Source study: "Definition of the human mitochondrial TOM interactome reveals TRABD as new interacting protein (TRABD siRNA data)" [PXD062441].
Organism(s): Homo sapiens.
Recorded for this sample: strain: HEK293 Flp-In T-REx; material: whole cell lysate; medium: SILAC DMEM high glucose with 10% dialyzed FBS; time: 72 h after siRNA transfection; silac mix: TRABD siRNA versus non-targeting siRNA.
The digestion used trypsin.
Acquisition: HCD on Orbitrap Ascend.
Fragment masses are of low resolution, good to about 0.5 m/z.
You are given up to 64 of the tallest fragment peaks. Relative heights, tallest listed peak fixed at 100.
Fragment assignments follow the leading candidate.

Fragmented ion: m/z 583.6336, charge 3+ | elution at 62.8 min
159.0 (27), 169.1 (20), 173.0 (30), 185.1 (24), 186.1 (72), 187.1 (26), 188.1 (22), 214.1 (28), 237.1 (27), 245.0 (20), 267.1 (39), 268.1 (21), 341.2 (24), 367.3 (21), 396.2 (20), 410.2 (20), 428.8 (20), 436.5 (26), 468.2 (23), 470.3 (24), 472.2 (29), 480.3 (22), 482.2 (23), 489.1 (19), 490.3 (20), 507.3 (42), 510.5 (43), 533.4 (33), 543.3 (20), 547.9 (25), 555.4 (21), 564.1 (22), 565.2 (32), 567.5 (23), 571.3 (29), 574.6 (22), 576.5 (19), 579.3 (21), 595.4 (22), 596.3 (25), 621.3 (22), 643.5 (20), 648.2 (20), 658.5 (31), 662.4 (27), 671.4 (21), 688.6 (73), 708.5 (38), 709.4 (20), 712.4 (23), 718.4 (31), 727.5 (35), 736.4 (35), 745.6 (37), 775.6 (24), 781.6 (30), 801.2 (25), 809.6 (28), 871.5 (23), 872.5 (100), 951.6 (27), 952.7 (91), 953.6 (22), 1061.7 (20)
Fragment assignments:
* 533.4 = y4
* 662.4 = y5
* 775.6 = y6
* 872.5 = y7
* 510.5 = y8++
* 567.5 = y9++
* 596.3 = y10++
* 396.2 = b3
* 712.4 = b6-H2O
* 267.1 = a2 or y4++
Likeliest peptide: FFTYGNFPLEQHLK[Label:13C(6)15N(2)] - 99%
Mods: a heavy SILAC label on K14
Chemical formula: C79[13C]6H117N17[15N]2O21
Theoretical neutral mass: 1747.8813 Da
Precursor error: -1.4 ppm
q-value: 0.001
Taxon: Homo sapiens
Stretches of unproven order: F1-T3, Q11-K14